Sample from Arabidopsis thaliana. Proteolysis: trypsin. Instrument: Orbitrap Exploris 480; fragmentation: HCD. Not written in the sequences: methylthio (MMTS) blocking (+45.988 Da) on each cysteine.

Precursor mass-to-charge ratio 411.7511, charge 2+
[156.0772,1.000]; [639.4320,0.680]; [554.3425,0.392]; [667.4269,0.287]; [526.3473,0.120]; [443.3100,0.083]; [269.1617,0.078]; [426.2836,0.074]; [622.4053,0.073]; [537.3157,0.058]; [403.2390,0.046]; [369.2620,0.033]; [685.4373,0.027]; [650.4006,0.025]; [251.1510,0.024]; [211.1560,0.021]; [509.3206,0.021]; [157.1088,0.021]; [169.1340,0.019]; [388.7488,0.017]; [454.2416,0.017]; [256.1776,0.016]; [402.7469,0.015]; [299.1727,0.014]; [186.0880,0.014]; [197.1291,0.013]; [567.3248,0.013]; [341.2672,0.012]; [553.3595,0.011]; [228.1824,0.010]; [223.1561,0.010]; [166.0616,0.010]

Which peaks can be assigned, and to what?
y1 156.0772, a6 639.4320, b5 554.3425, b6 667.4269, a5 526.3473, y2 269.1617, b4 426.2836, b5-17 537.3157, parent-17(2+) 403.2390, b3 369.2620, b6-17 650.4006, y2-18 251.1510, y4 454.2416, b2 256.1776, parent-18(2+) 402.7469, int LGQ 299.1727, int GQ 186.0880, y5 567.3248, a3 341.2672, a2 228.1824

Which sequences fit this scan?
RVLGQLH
Reliability: confident

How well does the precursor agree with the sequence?
Calculation gives m/z 411.7509, hence an error of +0.6 ppm.

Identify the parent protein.
Lysyl endopeptidase (Q7M135, Lysobacter enzymogenes), residues 204 to 210 (shared; other genes: 1).